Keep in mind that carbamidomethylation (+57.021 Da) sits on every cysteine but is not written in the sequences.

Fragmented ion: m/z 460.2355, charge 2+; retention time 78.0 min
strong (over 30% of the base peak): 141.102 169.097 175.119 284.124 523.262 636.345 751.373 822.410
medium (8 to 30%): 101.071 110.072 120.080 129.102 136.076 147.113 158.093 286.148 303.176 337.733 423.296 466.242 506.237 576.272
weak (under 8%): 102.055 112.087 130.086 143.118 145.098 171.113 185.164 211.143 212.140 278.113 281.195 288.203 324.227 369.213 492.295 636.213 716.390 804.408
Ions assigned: y1 (175.12), y3 (303.18), y4 (466.24), y5 (523.26), y6 (636.35), y7 (751.37), y8 (822.41), b2 (169.10), b3 (284.12), y1-NH3 (158.09), y3-NH3 (286.15), y5-NH3 (506.24), a2 (141.10), int LG-CO (143.12), int LG (171.11), int GYG (278.11), immonium R-NH3 (112.09), immonium Y (136.08)
Assignment: PADLGYGAR
Estimated probability: 0.99
Mods: none | Molecular formula: C40H62N12O13 | Error: +0.6 ppm | Explained intensity: 78% | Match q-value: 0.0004 | Protein match: Peptidyl-prolyl cis-trans isomerase (fbp, Q1LQ78) | Position in protein: 86-94 | Organism: Cupriavidus metallidurans | Measured neutral mass: 918.456 Da | Peptide ends: one end was not made by the enzyme

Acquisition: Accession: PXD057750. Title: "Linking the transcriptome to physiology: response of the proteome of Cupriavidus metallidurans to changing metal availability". The origin of the sample is Cupriavidus metallidurans CH34. Recorded for this sample: medium: Tris-buffered mineral salt medium with sodium gluconate. Protease: trypsin. Run on Orbitrap Exploris 480, fragmented with HCD.